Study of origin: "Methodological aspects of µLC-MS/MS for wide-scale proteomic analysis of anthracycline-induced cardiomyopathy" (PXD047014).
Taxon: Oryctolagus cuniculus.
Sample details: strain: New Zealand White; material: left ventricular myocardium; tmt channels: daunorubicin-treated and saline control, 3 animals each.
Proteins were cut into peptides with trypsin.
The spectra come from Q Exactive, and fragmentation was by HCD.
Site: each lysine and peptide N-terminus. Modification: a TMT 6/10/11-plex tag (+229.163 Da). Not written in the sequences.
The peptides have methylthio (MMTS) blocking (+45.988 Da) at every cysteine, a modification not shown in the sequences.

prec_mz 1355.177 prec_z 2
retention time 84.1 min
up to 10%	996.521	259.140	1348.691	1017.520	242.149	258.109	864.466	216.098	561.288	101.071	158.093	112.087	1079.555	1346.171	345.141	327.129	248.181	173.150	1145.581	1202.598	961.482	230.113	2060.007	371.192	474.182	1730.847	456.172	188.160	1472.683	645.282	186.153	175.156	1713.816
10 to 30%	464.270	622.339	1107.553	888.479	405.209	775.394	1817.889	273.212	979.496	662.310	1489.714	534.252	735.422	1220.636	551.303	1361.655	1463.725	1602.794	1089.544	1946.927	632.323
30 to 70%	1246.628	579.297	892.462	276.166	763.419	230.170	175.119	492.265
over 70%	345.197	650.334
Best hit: DFSALESQLQDTQELLQEETR (firm, 99%)
Mods: only the fixed ones | Backbone bonds with an ion: 20 of 20 | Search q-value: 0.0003 | Source protein: Myosin-9 (MYH9, G1SL68) | Residues: 1302-1322 | Species: Oryctolagus cuniculus | Neutral mass: 2708.339 Da | Residues the ladder does not order: none
Ions assigned: 101.071 Imm-Q, 112.087 Imm-R-NH3, 158.093 y1-NH3, 175.119 y1, 216.098 SQ internal, 230.113 TQ internal, 230.170 whole tag, 242.149 QL internal, 258.109 QE internal, 259.140 y2-NH3, 276.166 y2, 327.129 ESQ-H2O internal, 345.141 ESQ internal, 345.197 b1, 371.192 QEL internal, 405.209 y3, 464.270 a2, 474.182 DTQE internal, 492.265 b2, 534.252 y4, 551.303 a3, 561.288 b3-H2O, 579.297 b3, 622.339 a4, 632.323 b4-H2O, 645.282 y5-NH3, 650.334 b4, 662.310 y5, 735.422 a5, 763.419 b5, 775.394 y6, 864.466 a6, 888.479 y7, 892.462 b6, 961.482 b7-H2O, 979.496 b7, 1017.520 y8, 1079.555 a8, 1089.544 b8-H2O, 1107.553 b8, 1145.581 y9, 1220.636 b9, 1246.628 y10, 1346.171 precursor-H2O++, 1348.691 b10, 1361.655 y11, 1463.725 b11, 1472.683 y12-NH3, 1489.714 y12, 1602.794 y13, 1713.816 y14-NH3, 1730.847 y14, 1817.889 y15, 1946.927 y16, 2060.007 y17